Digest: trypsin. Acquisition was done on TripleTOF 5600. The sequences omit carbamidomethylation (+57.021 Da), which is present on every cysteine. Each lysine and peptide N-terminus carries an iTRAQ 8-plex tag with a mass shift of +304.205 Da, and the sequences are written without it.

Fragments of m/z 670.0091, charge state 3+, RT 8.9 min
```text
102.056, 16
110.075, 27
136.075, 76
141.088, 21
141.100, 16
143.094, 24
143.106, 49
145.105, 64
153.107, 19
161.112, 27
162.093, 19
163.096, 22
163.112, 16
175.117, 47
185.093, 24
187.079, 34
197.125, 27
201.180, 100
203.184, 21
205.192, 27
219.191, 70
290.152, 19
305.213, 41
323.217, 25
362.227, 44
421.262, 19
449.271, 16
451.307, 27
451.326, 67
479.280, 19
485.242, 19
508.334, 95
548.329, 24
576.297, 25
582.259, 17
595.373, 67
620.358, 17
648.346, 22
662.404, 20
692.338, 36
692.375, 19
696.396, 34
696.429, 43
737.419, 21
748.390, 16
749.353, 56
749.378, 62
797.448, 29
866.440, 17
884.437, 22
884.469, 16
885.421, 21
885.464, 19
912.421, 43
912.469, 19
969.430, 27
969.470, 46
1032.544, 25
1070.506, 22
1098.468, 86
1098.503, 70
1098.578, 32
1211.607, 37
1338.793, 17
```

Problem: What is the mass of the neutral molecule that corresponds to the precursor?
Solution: It is 2007.005 Da, since (m/z − 1.00728) × 3 gives that value.

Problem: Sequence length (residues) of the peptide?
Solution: Residue count: 14.

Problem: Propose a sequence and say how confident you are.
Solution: GSQDGYGEITTSGK, probability 99%

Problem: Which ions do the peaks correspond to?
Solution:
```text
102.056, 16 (imm. E)
110.075, 27 (n/a)
136.075, 76 (imm. Y)
141.088, 21 (n/a)
141.100, 16 (n/a)
143.094, 24 (n/a)
143.106, 49 (n/a)
145.105, 64 (n/a)
153.107, 19 (n/a)
161.112, 27 (n/a)
162.093, 19 (n/a)
163.096, 22 (n/a)
163.112, 16 (n/a)
175.117, 47 (n/a)
185.093, 24 (n/a)
187.079, 34 (n/a)
197.125, 27 (n/a)
201.180, 100 (n/a)
203.184, 21 (n/a)
205.192, 27 (n/a)
219.191, 70 (n/a)
290.152, 19 (n/a)
305.213, 41 (intact tag)
323.217, 25 (n/a)
362.227, 44 (n/a)
421.262, 19 (n/a)
449.271, 16 (b(2))
451.307, 27 (n/a)
451.326, 67 (y(1))
479.280, 19 (n/a)
485.242, 19 (n/a)
508.334, 95 (y(2))
548.329, 24 (n/a)
576.297, 25 (n/a)
582.259, 17 (n/a)
595.373, 67 (y(3))
620.358, 17 (n/a)
648.346, 22 (n/a)
662.404, 20 (n/a)
692.338, 36 (b(4))
692.375, 19 (n/a)
696.396, 34 (n/a)
696.429, 43 (y(4))
737.419, 21 (n/a)
748.390, 16 (n/a)
749.353, 56 (n/a)
749.378, 62 (b(5))
797.448, 29 (n/a)
866.440, 17 (n/a)
884.437, 22 (n/a)
884.469, 16 (n/a)
885.421, 21 (n/a)
885.464, 19 (n/a)
912.421, 43 (b(6))
912.469, 19 (n/a)
969.430, 27 (n/a)
969.470, 46 (b(7))
1032.544, 25 (n/a)
1070.506, 22 (a(8))
1098.468, 86 (n/a)
1098.503, 70 (b(8))
1098.578, 32 (n/a)
1211.607, 37 (b(9))
1338.793, 17 (n/a)
```

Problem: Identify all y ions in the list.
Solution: y1, y2, y3 and y4.

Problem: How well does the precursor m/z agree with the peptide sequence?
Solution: The error is -15.7 ppm, given a calculated m/z of 670.0196.

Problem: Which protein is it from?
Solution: Protein KAKU4 (Ahy_B08g089639, A0A444XYE4), residues 406 to 419.